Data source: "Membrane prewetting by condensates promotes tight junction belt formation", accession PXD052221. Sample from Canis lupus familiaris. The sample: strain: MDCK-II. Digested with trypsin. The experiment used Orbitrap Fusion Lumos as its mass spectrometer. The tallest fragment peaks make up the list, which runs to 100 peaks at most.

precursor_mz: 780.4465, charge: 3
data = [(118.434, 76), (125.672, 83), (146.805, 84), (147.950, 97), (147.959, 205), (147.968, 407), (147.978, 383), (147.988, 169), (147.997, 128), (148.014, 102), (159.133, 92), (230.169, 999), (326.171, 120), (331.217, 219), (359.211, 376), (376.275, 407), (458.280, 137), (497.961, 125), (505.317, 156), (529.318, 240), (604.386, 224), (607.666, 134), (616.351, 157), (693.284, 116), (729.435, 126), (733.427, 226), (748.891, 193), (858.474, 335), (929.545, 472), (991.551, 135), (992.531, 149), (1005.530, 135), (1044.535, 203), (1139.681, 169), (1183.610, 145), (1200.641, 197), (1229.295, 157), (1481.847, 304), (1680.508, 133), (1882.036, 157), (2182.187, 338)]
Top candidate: (+229.16)-EVASLEGERPLPVEVEK(+229.16)
P(correct): 99%
PTMs: a TMT 6/10/11-plex tag on the N-terminus and a TMT 6/10/11-plex tag on K17
Elemental formula: C98[13C]8H177N23[15N]2O33
Calculated monoisotopic mass: 2338.3150 Da
Precursor error: +1.2 ppm
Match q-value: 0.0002
Precursor neutral mass: 2338.318 Da
Labelled peaks:
- whole tag, 230.169
- internal PVE, 326.171
- a1, 331.217
- b1, 359.211
- y1, 376.275
- b2, 458.280
- y2, 505.317
- b3, 529.318
- y3, 604.386
- b4, 616.351
- b5, 729.435
- y4, 733.427
- b6, 858.474
- y6, 929.545
- b8, 1044.535
- y8, 1139.681
- b9-NH3, 1183.610
- b9, 1200.641
- y11, 1481.847
- y15, 1882.036